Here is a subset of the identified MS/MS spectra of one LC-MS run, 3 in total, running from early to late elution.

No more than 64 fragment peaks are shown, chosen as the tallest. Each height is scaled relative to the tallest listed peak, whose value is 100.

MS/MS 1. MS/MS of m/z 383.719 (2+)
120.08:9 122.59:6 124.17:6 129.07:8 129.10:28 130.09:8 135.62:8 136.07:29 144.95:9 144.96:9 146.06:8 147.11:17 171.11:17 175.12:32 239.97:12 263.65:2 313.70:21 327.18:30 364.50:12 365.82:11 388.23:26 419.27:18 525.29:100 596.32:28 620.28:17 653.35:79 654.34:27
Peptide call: LGAHNVR
Confidence in the match: confident
Intensity explained: 55%
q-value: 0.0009
Neutral mass: 765.423 Da
Peaks accounted for:
175.12  y1 +R
388.23  y3 +NV
525.29  y4 +H
596.32  y5 +A
653.35  y6 +G
327.18  y6++
171.11  b2 +LG
129.07  int. GA

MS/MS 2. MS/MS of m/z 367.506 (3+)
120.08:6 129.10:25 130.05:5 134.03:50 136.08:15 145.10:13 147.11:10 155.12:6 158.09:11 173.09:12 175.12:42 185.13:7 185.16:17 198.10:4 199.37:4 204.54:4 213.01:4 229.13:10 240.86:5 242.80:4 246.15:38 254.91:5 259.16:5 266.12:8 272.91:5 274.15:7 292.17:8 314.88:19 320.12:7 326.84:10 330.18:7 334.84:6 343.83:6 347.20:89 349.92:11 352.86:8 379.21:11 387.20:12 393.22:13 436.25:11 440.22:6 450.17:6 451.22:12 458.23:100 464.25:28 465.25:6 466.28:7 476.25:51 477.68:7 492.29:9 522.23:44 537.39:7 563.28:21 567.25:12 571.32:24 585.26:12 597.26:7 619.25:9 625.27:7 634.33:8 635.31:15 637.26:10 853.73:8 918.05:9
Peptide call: KYTAC[+58.0055]ETAR
Confidence in the match: probable
Neutral mass: 1099.496 Da
Peaks accounted for:
175.12  y1 +R
246.15  y2 +A
347.20  y3 +T
476.25  y4 +E
637.26  y5 +C[+58.0055]
292.17  b2 +KY
393.22  b3 +T
464.25  b4 +A
625.27  b5 +C[+58.0055]
158.09  y1-NH3
229.13  y2-NH3
330.18  y3-NH3
458.23  y4-H2O
619.25  y5-H2O
274.15  b2-H2O
436.25  a4
597.26  a5
145.10  int. TA-CO
173.09  int. TA
136.08  immonium Y

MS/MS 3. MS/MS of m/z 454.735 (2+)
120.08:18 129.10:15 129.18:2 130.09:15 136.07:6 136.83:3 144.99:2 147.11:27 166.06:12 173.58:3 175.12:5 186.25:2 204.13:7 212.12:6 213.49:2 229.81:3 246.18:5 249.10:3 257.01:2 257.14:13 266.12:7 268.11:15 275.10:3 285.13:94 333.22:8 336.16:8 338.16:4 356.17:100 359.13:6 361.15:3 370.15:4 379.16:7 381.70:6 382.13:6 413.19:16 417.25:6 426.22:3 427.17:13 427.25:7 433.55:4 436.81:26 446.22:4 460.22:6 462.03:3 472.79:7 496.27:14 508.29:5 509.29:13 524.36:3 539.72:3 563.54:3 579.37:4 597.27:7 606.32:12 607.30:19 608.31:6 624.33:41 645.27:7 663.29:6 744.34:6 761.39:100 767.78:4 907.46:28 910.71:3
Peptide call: FHQYSVK
Confidence in the match: confident
Intensity explained: 54%
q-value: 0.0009
Neutral mass: 907.455 Da
Peaks accounted for:
147.11  y1 +K
246.18  y2 +V
333.22  y3 +S
496.27  y4 +Y
624.33  y5 +Q
761.39  y6 +H
285.13  b2 +FH
413.19  b3 +Q
663.29  b5 +YS
129.10  y1-H2O
130.09  y1-NH3
606.32  y5-H2O
607.30  y5-NH3
645.27  b5-H2O
744.34  b6-H2O
257.14  a2
446.22  prec-NH3++
266.12  int. HQ
120.08  immonium F
136.07  immonium Y

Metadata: This one is from Homo sapiens. Conditions of this sample: material: kidney matrix stone; clinical group: nephrolithiasis; extract: guanidine HCl/EDTA protein extract, tryptic digest. Protein digestion was performed with trypsin. MS/MS acquired on Orbitrap Fusion.